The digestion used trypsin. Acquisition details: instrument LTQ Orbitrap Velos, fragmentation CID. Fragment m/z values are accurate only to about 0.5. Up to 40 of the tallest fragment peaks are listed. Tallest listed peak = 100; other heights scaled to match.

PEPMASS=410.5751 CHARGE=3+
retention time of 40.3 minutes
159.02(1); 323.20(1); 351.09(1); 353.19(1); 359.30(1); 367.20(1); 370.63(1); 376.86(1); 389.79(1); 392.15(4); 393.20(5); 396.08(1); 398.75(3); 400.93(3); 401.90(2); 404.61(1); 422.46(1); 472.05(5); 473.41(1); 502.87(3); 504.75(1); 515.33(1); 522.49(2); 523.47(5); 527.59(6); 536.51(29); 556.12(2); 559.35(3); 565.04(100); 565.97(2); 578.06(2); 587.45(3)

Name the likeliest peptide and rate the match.
* TGENLKDILVK (99%)

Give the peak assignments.
  536.51 y9++
  565.04 y10++
  587.45 y5+

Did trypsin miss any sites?
1, C-terminal to K6.

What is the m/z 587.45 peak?
m/z 587.45 is y5+: the last 5 residues (DILVK), charge 1+.